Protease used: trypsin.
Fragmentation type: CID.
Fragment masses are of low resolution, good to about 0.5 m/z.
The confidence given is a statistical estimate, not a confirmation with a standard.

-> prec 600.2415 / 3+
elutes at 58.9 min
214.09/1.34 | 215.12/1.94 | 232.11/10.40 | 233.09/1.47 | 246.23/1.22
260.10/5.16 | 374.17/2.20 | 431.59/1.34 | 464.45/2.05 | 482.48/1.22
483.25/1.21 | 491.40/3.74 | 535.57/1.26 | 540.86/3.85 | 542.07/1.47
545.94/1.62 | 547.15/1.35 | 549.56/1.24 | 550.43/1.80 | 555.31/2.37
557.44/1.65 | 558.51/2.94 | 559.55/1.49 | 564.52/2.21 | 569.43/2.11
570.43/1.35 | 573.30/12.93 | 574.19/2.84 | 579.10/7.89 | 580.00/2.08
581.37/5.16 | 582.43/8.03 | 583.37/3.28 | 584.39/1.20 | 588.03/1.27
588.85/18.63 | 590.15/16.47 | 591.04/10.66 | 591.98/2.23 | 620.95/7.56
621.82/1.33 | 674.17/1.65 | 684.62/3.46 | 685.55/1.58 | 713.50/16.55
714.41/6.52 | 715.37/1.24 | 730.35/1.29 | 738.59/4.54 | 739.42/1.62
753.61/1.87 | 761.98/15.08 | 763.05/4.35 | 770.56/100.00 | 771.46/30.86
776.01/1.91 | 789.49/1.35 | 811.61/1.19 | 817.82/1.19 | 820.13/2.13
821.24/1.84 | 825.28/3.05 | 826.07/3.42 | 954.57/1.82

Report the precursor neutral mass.
With 1.00728 as the proton mass, (m/z − 1.00728) × 3 = 1797.703 Da.

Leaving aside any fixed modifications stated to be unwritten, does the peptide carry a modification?
The answer is yes: carbamidomethylation on C1, carbamidomethylation on C6, carbamidomethylation on C8 and oxidation on M13.

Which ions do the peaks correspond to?
555.31 (y5), 491.40 (y8^2), 540.86 (y9^2), 620.95 (y10^2), 713.50 (y12^2), 770.56 (y13^2), 820.13 (y14^2), 260.10 (b2), 374.17 (b3), 558.51 (b9^2), 232.11 (a2)

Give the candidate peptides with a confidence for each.
C(cam)VNGQC(cam)VC(cam)HEGFM(ox)GK
Confidence: firm